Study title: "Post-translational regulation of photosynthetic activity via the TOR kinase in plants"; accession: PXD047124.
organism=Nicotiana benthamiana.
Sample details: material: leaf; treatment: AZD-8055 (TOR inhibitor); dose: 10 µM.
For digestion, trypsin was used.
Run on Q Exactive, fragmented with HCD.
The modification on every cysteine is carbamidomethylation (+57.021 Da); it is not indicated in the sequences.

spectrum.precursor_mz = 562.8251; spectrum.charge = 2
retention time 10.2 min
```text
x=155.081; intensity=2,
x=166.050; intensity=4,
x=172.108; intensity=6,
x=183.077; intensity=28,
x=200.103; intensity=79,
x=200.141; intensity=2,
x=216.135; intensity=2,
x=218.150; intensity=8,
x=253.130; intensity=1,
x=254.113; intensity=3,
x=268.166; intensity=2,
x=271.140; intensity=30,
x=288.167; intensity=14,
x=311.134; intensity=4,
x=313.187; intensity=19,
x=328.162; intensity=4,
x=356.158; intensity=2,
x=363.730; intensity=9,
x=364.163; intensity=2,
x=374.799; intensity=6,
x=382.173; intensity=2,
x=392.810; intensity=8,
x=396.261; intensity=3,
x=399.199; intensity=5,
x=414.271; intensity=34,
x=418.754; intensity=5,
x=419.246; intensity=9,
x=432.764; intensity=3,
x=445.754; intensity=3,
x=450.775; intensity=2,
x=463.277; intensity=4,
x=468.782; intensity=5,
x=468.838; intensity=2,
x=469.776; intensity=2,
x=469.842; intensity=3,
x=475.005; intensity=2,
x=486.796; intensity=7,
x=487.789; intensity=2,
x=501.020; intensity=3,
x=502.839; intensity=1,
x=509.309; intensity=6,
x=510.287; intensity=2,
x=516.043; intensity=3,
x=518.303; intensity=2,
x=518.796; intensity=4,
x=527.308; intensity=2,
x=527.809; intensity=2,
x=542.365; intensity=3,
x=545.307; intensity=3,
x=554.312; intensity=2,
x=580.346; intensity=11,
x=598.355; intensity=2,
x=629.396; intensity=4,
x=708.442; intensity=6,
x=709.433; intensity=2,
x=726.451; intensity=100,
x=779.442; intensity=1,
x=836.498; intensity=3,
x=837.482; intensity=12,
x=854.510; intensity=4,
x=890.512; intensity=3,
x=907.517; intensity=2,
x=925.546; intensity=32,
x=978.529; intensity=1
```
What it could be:
#1 AQAQP[Oxidation]AKPVAK - low
Labelled peaks: 172.108 (a2) | 183.077 (b2-NH3) | 200.103 (b2) | 200.141 (y2-H2O) | 218.150 (y2) | 253.130 (b3-H2O) | 254.113 (b3-NH3) | 268.166 (internal-PVA) | 271.140 (b3) | 313.187 (internal-P[Oxidation]AK) | 328.162 (internal-QAQ) | 363.730 (y7 2+) | 382.173 (b4-NH3) | 396.261 (y4-H2O) | 399.199 (b4) | 414.271 (y4) | 419.246 (y8-NH3 2+) | 463.277 (y9 2+) | 509.309 (internal-P[Oxidation]AKPV) | 518.796 (y10-NH3 2+) | 527.308 (y10 2+) | 527.809 (y10 2+ 13C) | 542.365 (y5) | 554.312 (p-NH3 2+) | 580.346 (internal-P[Oxidation]AKPVA) | 726.451 (y7) | 837.482 (y8-NH3) | 854.510 (y8) | 925.546 (y9) | 978.529 (b10)